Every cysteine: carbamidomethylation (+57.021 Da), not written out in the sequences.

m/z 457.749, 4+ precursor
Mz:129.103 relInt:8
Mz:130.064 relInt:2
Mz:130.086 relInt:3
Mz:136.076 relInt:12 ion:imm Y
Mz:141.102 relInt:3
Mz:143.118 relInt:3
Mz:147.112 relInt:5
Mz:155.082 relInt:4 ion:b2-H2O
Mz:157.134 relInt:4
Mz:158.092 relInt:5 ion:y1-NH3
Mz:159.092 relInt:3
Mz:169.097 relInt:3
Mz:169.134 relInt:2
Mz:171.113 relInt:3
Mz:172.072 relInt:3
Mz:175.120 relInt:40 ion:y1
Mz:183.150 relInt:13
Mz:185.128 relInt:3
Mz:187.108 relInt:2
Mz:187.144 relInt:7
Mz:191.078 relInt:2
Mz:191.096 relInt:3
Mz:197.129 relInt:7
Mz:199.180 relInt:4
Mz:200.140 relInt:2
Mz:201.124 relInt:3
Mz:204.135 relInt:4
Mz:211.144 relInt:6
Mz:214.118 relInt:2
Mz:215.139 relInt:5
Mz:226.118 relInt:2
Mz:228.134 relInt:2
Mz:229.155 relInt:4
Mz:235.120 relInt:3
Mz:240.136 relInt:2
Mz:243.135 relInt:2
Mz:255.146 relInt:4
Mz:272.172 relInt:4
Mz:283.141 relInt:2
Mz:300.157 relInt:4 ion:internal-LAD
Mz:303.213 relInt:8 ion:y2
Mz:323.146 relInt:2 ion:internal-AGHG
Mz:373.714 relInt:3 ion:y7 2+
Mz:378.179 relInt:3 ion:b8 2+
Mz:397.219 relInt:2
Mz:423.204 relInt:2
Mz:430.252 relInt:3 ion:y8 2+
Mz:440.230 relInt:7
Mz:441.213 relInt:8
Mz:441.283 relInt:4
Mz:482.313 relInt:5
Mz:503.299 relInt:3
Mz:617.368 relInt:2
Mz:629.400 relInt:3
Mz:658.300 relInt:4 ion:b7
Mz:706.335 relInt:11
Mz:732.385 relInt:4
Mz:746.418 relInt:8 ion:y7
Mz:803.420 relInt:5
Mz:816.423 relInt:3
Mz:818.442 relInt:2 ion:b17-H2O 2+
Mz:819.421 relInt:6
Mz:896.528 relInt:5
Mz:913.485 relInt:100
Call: TAGHGAYPLTLSGLADKR
Certainty: 90%
Modified residues: none; Chemical formula: C80H130N24O25; Calculated mass: 1826.9639 Da; Backbone bonds with an ion: 6 of 17; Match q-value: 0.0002; Species: Streptomyces rimosus; Measured neutral mass: 1826.967 Da; Order taken from the database: T1-Y7, L9-T10, S12-D16

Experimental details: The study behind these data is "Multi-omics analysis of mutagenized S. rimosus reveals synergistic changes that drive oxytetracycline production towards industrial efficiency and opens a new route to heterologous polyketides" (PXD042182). Organism: Streptomyces rimosus subsp. rimosus. Glass-bead lysis in ammonium bicarbonate, trifluoroethanol, DTT/iodoacetamide, trypsin digestion, SepPak cleanup; nanoLC C18 67 min gradient on Q Exactive Plus, data-dependent top 10 HCD; MaxQuant label-free quantification. Recorded for this sample: material: cells. Proteins were subjected to digestion with trypsin. Charge deconvolution was applied to those fragments whose charge was readable.